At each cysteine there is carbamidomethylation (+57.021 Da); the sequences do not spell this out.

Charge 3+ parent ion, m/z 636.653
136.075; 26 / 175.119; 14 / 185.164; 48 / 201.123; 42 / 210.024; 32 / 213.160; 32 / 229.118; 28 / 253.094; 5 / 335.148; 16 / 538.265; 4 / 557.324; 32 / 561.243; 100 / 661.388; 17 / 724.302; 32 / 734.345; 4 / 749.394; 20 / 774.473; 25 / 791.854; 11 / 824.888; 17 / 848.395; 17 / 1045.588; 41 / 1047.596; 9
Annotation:
| m/z | ion |
|---|---|
| 175.12 | y1 |
| 335.15 | y2 |
| 561.24 | y4 |
| 724.30 | y5 |
| 734.35 | y11^2 |
| 791.85 | y12^2 |
| 848.40 | y13^2 |
| 213.16 | b2 |
| 185.16 | a2 |
| 201.12 | int(ID-CO) |
| 229.12 | int(ID) |
| 253.09 | int(DH) |
| 136.08 | Imm-Y |
Best match: VLIDHVLEQHYPECR (0.99)
Chemical formula: C84H130N24O25S
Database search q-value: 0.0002
From protein: Protein nucleotidyltransferase YdiU (ydiU, Q88CW2)
Order not fixed by the main ion series: V1-L2, H5-H10, P12-E13

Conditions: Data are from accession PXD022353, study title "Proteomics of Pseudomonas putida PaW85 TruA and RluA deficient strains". Source species: Pseudomonas putida KT2440. Experimental condition: strain: PaW85 (KT2440 isogenic); material: whole cells; genotype: wild type; medium: M9 glucose + casamino acids; time: mid-log phase. Enzyme used for proteolysis: trypsin. What were the spectra measured on? LTQ Orbitrap XL.